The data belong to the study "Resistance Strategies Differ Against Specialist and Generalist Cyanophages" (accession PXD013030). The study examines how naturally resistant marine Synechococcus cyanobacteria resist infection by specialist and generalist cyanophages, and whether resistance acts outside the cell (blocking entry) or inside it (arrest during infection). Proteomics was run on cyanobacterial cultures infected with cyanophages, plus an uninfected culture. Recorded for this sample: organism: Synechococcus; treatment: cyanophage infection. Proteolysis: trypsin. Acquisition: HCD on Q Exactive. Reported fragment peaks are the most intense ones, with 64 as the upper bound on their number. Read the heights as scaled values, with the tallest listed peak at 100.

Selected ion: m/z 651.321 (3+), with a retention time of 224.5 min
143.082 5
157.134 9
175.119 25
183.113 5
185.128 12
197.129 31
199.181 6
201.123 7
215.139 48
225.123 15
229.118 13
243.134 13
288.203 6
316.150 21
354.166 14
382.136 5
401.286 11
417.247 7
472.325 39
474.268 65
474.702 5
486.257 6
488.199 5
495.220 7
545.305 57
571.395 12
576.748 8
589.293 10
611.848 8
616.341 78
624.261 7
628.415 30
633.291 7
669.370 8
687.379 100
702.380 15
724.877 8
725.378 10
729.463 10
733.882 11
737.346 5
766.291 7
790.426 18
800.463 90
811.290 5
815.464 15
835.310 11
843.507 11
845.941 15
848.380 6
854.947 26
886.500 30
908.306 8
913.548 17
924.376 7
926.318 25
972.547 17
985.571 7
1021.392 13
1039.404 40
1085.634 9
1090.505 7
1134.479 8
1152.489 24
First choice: LDSGDYDC[+57.0215]LILAAAGLER
Posterior probability: 0.99
Next best: none found
Modified residues: carbamidomethylation on C8; Formula: C83H134N22O30S; Precursor neutral mass: 1950.941 Da; Residues the ladder does not order: L1-D2, G4-D5, Y6-D7, L16-E17
Annotated peaks: 143.082 internal AA, 157.134 internal LA-CO, 175.119 y1, 185.128 internal LA, 201.123 a2, 229.118 b2, 316.150 b3, 417.247 y3, 474.268 y4, 488.199 b5, 545.305 y5, 616.341 y6, 669.370 y7-H2O, 687.379 y7, 766.291 b7, 800.463 y8, 908.306 b8-H2O, 913.548 y9, 926.318 b8, 1021.392 b9-H2O, 1039.404 b9, 1134.479 b10-H2O, 1152.489 b10
Another precursor seems to contribute: EIELEDHIENTGVALIR (3+), giving 243.134 b2, 288.203 y2, 401.286 y3, 472.325 y4, 571.395 y5, 628.415 y6, 729.463 y7, 843.507 y8, 972.547 y9, 1085.634 y10